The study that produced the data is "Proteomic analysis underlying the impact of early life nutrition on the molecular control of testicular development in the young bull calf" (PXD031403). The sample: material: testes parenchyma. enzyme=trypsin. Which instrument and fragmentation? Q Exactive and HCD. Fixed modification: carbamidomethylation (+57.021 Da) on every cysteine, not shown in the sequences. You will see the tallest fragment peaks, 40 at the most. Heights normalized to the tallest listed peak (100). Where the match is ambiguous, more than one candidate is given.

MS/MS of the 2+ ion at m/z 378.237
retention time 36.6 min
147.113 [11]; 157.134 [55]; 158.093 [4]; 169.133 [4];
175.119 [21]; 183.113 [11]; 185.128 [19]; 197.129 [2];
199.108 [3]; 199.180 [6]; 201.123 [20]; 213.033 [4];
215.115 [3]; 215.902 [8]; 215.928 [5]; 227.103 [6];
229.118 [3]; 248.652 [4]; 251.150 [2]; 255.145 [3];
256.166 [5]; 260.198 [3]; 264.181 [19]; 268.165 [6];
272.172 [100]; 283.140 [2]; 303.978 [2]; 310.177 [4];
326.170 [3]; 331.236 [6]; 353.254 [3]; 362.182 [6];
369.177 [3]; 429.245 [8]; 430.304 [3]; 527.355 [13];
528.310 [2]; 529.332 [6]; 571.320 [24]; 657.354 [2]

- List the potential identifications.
  EVPVAIK
Reliability: very strong

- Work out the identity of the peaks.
  147.113,y(1)
260.198,y(2)
331.236,y(3)
430.304,y(4)
527.355,y(5)
264.181,y(5)(2+)
229.118,b(2)
326.170,b(3)
201.123,a(2)